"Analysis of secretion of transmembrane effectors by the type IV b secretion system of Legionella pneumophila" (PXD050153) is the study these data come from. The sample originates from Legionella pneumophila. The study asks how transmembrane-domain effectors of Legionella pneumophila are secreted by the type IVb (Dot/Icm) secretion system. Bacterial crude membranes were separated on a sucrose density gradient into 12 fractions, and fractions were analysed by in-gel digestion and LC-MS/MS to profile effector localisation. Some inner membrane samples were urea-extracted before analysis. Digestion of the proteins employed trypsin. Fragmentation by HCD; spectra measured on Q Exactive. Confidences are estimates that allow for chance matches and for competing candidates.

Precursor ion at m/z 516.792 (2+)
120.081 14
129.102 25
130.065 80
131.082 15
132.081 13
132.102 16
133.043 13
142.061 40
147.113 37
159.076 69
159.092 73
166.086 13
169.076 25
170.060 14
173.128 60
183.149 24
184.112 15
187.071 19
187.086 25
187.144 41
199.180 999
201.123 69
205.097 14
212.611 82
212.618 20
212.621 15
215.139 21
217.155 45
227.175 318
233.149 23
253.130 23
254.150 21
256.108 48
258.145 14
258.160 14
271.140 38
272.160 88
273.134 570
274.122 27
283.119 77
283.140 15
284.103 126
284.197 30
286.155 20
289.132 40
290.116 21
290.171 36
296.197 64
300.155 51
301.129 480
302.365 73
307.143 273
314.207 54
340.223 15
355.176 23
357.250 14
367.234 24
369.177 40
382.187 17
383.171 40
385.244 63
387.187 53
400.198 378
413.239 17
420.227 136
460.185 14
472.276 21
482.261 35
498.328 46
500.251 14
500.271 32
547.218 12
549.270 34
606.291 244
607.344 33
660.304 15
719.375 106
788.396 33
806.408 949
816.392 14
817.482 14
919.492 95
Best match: IISLGELC(cam)K, 99%
Modified residues: carbamidomethylation on C8; Chemical formula: C45H81N11O14S; Share of listed intensity explained: 55%; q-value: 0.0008; Observed mass: 1031.569 Da; Order not shown by the fragments: none
Peak labels:
- a_2+, 199.180
- y_7+, 806.408
- b_2+, 227.175
- y_2+, 307.143
- y_5+, 606.291
- y_3+, 420.227
- y_6+, 719.375
- y_8+, 919.492
- internal IS, 201.123
- internal GE-CO, 159.076
- b_3-H2O+, 296.197
- internal IS-CO, 173.128
- b_3+, 314.207
- internal SLGE, 387.187
- internal LGE, 300.155
- y_2-H2O+, 289.132
- y_1+, 147.113
- y_4+, 549.270
- y_7-H2O+, 788.396
- internal LC(cam), 274.122
- y_1-H2O+, 129.102
- y_2-NH3+, 290.116
- internal GE, 187.071
- internal LGEL, 413.239
- internal SLG, 258.145
- internal GELC(cam), 460.185
- imm(C(cam)), 133.043